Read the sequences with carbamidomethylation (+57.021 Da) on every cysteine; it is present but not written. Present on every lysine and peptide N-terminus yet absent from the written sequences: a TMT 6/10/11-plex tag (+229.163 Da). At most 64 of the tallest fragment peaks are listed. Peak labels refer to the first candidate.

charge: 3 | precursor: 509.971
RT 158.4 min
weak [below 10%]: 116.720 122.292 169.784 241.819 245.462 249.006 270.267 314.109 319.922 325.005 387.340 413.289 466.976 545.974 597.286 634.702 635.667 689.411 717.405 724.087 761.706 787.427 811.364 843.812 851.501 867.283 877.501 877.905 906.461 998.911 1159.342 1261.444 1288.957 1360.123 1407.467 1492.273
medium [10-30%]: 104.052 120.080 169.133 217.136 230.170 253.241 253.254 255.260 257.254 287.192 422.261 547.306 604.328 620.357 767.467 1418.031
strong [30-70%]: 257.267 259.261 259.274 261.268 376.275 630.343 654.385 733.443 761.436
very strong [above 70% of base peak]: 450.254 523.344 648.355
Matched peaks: 376.275 (y1 +K) | 523.344 (y2 +F) | 654.385 (y3 +M) | 767.467 (y4 +L) | 287.192 (b1 +G) | 450.254 (b2 +Y) | 547.306 (b3 +P) | 648.355 (b4 +T) | 761.436 (b5 +L) | 630.343 (b4-H2O) | 422.261 (a2) | 620.357 (a4) | 733.443 (a5) | 104.052 (immonium M) | 120.080 (immonium F) | 230.170 (whole tag)
Possible sequences:
* GYPTLLMFK, very strong
PTMs: only the fixed ones | Molecular formula: C68[13C]8H120N12[15N]2O16S | Monoisotopic mass: 1526.8937 Da | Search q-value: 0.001 | Protein match: Thioredoxin domain-containing protein 5 (MGAL_10B041593, A0A8B6BT38) | Taxon: Mytilus galloprovincialis | Residues the ladder does not order: none

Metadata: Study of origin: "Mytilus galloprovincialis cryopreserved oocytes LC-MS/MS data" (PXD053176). Sample species: Mytilus galloprovincialis. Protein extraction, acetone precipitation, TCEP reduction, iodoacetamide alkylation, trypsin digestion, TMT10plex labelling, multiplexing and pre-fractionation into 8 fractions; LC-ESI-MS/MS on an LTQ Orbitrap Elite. Sample details: material: oocytes; multiplexed conditions: seawater control, DMSO 1.5 M, ethylene glycol 1.5 M, each cryoprotectant with flash freezing or monitored slow freezing; fraction: 8. Proteins were proteolysed with trypsin. Data acquired on LTQ Orbitrap Elite.